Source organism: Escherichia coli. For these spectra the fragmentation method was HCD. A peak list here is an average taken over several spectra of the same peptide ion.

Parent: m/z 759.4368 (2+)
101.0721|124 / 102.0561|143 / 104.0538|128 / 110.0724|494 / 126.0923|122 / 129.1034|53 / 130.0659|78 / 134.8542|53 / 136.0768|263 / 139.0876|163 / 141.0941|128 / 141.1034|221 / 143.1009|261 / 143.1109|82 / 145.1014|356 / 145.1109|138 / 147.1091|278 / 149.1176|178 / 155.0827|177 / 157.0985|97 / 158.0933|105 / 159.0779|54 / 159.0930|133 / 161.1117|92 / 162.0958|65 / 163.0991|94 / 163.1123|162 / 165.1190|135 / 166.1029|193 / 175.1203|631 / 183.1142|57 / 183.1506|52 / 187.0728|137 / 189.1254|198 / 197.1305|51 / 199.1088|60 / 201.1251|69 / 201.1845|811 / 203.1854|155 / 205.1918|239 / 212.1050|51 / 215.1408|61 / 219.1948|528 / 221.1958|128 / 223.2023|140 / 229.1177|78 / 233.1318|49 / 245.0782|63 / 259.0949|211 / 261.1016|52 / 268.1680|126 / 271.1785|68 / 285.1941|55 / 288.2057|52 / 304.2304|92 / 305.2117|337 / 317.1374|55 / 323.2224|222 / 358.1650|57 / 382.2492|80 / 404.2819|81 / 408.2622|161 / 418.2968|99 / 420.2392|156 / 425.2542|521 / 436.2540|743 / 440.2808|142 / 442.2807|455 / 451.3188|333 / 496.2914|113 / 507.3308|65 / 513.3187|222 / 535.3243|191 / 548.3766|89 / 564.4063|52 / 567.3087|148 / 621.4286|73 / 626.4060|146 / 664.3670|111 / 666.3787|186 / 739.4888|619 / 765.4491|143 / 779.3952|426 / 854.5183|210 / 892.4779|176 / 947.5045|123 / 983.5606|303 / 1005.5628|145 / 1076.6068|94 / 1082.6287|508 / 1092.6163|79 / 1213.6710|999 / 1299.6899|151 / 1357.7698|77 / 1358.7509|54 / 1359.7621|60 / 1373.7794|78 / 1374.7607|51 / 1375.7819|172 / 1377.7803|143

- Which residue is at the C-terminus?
  R (arginine).

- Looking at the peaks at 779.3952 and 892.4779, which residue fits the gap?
  Gap: 113.0827 | Match: leucine or isoleucine (L/I) | Residue mass: 113.0841

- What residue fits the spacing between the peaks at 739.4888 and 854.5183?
  The distance between the peaks is 115.0295, which fits the residue mass of aspartate (D), 115.0269.

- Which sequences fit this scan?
  (+304.21)-MVEDILAPGLR 99%

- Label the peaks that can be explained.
  m/z 102.06: imm. E
m/z 104.05: imm. M
m/z 158.09: y1-NH3
m/z 175.12: y1
m/z 268.17: internal PGL
m/z 271.18: y2-NH3
m/z 288.21: y2
m/z 305.21: cleaved tag
m/z 358.17: internal EDI
m/z 408.26: a1
m/z 425.25: y4-NH3
m/z 436.25: b1
m/z 442.28: y4
m/z 496.29: y5-NH3
m/z 507.33: a2
m/z 513.32: y5
m/z 535.32: b2
m/z 626.41: y6
m/z 664.37: b3
m/z 739.49: y7
m/z 779.40: b4
m/z 854.52: y8
m/z 892.48: b5
m/z 983.56: y9
m/z 1005.56: b6
m/z 1076.61: b7
m/z 1082.63: y10

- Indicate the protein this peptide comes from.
  G/U mismatch-specific DNA glycosylase (mug, P0A9H1), residues 1 to 11.

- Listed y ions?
  y1, y2, y4, y5, y6, y7, y8, y9 and y10.

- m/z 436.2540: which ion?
  m/z 436.2540 corresponds to b1, i.e. the first residue (M), charge 1+.